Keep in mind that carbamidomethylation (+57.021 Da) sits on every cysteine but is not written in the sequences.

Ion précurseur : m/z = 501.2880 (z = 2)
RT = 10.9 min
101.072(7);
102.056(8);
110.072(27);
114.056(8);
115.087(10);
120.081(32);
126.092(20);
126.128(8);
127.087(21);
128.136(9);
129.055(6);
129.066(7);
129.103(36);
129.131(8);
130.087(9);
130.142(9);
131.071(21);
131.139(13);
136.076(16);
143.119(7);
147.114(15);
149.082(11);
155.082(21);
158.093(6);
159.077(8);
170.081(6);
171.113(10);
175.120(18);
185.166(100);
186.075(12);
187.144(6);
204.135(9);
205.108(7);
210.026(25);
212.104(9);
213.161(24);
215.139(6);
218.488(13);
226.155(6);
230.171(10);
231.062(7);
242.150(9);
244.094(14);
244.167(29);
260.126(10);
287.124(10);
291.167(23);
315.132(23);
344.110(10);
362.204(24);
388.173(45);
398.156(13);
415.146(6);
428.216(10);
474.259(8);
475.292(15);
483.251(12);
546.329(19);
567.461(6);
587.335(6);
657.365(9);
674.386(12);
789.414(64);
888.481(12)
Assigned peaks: [(147.114, "y1 +K"), (204.135, "y2 +G"), (291.167, "y3 +S"), (362.204, "y4 +A"), (475.292, "y5 +L"), (546.329, "y6 +A"), (674.386, "y7 +Q"), (789.414, "y8 +D"), (888.481, "y9 +V"), (213.161, "b2 +LV"), (129.103, "y1-H2O"), (130.087, "y1-NH3"), (657.365, "y7-NH3"), (185.166, "a2"), (315.132, "int(DQA)"), (428.216, "int(DQAL)"), (101.072, "imm Q")]
Top candidate: LVDQALASGK
Chance of being right: 99%
Other possibilities: none close
Molecular formula: C43H76N12O15
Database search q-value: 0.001
Stretches of unproven order: none

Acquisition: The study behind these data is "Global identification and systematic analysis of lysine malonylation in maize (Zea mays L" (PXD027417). Sample origin: Zea mays. Experimental condition: strain: Qingnong-11; material: young leaves; time: four-leaf stage; setting: greenhouse, 25 °C; extract: anti-malonyllysine antibody enrichment of tryptic peptides. The digest was prepared with trypsin. Acquired on Q Exactive Plus with HCD.